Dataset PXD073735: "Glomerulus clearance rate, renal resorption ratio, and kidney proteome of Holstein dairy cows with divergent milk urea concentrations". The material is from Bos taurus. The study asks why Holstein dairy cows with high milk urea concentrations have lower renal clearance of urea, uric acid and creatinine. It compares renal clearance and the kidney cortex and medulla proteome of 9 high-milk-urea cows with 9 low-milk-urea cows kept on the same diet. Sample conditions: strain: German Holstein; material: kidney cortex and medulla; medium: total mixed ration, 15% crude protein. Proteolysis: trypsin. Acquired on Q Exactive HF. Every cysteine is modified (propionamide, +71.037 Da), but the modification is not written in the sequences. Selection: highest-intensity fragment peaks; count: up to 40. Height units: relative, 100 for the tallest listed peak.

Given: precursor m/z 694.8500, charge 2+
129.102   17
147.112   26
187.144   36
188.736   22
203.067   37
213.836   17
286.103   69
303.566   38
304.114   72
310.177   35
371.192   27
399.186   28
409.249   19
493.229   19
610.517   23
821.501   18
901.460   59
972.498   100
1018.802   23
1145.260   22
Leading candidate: SDTIASYELVYK - 0.99
Formula: C63H97N13O22 | Calculated mass: 1387.6871 Da | Precursor mass error: -1.2 ppm | Intensity explained: 68% | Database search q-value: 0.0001 | Protein: Receptor-type tyrosine-protein phosphatase delta (PTPRD, A0A3Q1LUB1) | Organism: Bos taurus | Order not shown by the fragments: S1-D2, S6-L9
Interpreted peaks:
129.102   17 "y1-18"
147.112   26 "y1"
187.144   36 "none"
188.736   22 "none"
203.067   37 "b2"
213.836   17 "none"
286.103   69 "b3-18"
303.566   38 "none"
304.114   72 "b3"
310.177   35 "y2"
371.192   27 "none"
399.186   28 "b4-18"
409.249   19 "y3"
493.229   19 "internal SYEL"
610.517   23 "none"
821.501   18 "none"
901.460   59 "y7"
972.498   100 "y8"
1018.802   23 "none"
1145.260   22 "none"